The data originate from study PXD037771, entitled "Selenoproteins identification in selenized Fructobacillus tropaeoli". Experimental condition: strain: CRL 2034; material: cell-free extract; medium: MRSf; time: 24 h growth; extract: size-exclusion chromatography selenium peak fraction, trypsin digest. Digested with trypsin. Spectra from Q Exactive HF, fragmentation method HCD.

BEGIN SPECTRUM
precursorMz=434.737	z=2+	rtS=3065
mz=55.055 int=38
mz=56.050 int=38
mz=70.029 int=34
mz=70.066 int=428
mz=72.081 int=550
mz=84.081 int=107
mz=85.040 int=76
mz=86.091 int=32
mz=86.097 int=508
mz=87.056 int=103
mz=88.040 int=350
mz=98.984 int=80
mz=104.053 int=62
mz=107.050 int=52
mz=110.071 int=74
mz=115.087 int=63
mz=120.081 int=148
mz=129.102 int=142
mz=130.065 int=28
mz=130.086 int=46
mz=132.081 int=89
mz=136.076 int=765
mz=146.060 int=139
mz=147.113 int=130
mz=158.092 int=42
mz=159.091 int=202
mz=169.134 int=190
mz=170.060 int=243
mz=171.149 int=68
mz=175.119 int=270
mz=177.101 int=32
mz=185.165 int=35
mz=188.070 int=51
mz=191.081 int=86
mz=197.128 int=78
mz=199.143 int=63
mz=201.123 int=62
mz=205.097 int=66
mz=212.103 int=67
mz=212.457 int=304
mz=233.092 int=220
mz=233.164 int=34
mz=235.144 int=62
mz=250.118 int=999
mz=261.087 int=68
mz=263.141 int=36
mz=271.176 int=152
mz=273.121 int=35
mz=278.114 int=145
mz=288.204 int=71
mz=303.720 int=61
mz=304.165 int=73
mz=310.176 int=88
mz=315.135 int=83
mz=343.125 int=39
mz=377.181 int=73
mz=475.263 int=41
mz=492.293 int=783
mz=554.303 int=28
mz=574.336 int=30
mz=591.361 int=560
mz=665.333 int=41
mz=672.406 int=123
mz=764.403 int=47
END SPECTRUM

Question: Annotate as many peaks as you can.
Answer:
a2	250.12
y4	492.29
Y immonium	136.08
y5	591.36
V immonium	72.08
L/I immonium	86.10
y1	175.12
y2-NH3	271.18
F immonium	120.08
b2	278.11
a1	87.06
b3	377.18
VGF internal	304.17
y2	288.20
b2-NH3	261.09
GF internal	205.10
YV-CO internal	235.14
y1-NH3	158.09
y4-NH3	475.26
YV internal	263.14
GF-CO internal	177.10
y5-NH3	574.34

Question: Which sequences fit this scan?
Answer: NYVGFIR - strong, 95%

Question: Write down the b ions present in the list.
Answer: b2 and b3.

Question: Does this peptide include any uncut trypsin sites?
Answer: Missed sites: 0.